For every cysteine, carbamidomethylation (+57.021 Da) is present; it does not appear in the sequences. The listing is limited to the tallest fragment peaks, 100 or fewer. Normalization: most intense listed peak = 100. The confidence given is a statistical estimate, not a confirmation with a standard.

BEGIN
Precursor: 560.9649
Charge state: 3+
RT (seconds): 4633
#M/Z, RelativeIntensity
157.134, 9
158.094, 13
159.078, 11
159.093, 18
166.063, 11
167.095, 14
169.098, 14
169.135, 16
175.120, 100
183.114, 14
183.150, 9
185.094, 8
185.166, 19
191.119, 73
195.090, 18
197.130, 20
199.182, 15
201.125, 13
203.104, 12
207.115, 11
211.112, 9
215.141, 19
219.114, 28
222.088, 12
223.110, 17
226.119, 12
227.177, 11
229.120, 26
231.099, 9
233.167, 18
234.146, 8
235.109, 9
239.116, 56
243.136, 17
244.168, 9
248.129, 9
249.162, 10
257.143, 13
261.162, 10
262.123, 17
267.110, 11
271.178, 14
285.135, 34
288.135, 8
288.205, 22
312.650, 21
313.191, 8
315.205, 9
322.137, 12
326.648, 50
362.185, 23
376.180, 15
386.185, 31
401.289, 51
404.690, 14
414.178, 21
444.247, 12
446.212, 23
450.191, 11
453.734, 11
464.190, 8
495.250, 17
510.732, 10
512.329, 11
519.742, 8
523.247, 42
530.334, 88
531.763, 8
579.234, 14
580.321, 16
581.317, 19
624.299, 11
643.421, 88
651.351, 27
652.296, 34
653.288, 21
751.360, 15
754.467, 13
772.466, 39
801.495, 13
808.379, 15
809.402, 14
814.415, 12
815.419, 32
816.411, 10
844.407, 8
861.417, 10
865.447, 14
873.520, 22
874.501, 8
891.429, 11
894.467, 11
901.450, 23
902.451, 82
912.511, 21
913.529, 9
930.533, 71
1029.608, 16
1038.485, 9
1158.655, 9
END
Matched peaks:
m/z 158.094: y1-NH3
m/z 159.078: GT internal
m/z 175.120: y1
m/z 199.182: LL-CO internal
m/z 201.125: EV-CO internal
m/z 203.104: TE-CO internal
m/z 211.112: EV-H2O internal
m/z 215.141: EL-CO internal
m/z 227.177: LL internal
m/z 229.120: EV internal
m/z 231.099: TE internal
m/z 239.116: b2
m/z 243.136: EL internal
m/z 257.143: HF-CO internal
m/z 262.123: b4 2+
m/z 267.110: HE internal
m/z 271.178: y2-NH3
m/z 285.135: HF internal
m/z 288.205: y2
m/z 326.648: b5 2+
m/z 376.180: b6 2+
m/z 386.185: b3
m/z 401.289: y3
m/z 404.690: b7 2+
m/z 414.178: FHE internal
m/z 446.212: b8-H2O 2+
m/z 495.250: a4
m/z 510.732: b9-H2O 2+
m/z 512.329: y4-H2O
m/z 519.742: b9 2+
m/z 523.247: b4
m/z 530.334: y4
m/z 643.421: y5
m/z 652.296: b5
m/z 751.360: b6
m/z 754.467: y6-H2O
m/z 772.466: y6
m/z 808.379: b7
m/z 873.520: y7
m/z 891.429: b8-H2O
m/z 912.511: y8-H2O
m/z 930.533: y8
m/z 1029.608: y9
m/z 1038.485: b9
m/z 1158.655: y10
Proposed peptides: {"THFHEVGTELELLR": "99%"}
Modifications: none; Mass error: +5.8 ppm; Explained intensity: 57%; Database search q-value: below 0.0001; Precursor neutral mass: 1679.873 Da; Stretches of unproven order: T1-H2

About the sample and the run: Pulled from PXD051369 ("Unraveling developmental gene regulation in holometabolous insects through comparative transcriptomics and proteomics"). The origin of the sample is Bombyx mori. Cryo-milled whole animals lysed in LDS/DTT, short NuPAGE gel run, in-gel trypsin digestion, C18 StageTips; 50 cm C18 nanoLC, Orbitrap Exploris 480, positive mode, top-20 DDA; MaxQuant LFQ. Sample conditions: material: whole animal; time: egg, freshly laid (white); stage: egg. Cleaved with trypsin. Measured on Orbitrap Exploris 480 (HCD).